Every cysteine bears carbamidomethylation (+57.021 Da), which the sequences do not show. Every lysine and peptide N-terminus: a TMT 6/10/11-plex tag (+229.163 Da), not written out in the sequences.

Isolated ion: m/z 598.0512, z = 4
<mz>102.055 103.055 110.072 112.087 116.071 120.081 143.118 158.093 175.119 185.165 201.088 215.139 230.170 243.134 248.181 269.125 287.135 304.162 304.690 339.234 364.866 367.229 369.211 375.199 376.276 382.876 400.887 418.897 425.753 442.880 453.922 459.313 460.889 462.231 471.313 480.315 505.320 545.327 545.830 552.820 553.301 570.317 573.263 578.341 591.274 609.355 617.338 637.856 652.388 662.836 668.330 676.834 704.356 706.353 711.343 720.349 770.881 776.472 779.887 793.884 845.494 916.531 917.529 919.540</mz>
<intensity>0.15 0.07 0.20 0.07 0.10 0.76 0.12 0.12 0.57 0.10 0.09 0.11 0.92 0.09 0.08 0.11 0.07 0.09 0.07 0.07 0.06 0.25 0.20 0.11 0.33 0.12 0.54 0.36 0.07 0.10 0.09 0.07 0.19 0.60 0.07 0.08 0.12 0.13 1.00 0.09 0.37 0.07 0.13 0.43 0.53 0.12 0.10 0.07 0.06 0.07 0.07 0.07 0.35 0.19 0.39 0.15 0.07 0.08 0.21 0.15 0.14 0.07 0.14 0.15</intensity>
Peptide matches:
  HIEQRPDCSSFVIESAER - confident
Elemental formula: C98[13C]4H162N29[15N]O34S
Calculated mass: 2388.1695 Da
Precursor error: +2.6 ppm
Intensity explained: 54%
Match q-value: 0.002
Protein match: Myosin-binding protein C, fast-type (Mybpc2, Q5XKE0)
Protein's organism: Mus musculus
Precursor neutral mass: 2388.176 Da
Residues whose order the peaks leave open: R5-D7, C8-S9
Fragment assignments: imm E 102.06, imm H 110.07, imm R-NH3 112.09, imm F 120.08, y(1)-NH3 158.09, y(1) 175.12, int. AE 201.09, int. IE-CO 215.14, tag ion 230.17, int. IE 243.13, y(2)-NH3 287.14, y(2) 304.16, a(1) 339.23, b(1) 367.23, b(4)^2 369.21, y(3) 375.20, y(4) 462.23, b(2) 480.32, b(7)^2 553.30, y(5)-H2O 573.26, y(5) 591.27, b(3) 609.36, b(9)^2 676.83, y(6) 704.36, b(10)-H2O^2 711.34, b(10)^2 720.35, b(11)^2 793.88

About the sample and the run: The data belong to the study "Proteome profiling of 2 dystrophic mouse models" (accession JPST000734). The sample was taken from Mus musculus. Sample details: strain: C57BL/6 background; material: tibialis anterior muscle; health: mixed: healthy and Duchenne muscular dystrophy models; time: 16 weeks of age; multiplexed genotypes: wild type, mdx, mdx52 (3 mice each); fraction: IEF fraction 69. Digestion: trypsin. The measurements used Q Exactive as the mass spectrometer and HCD for fragmentation.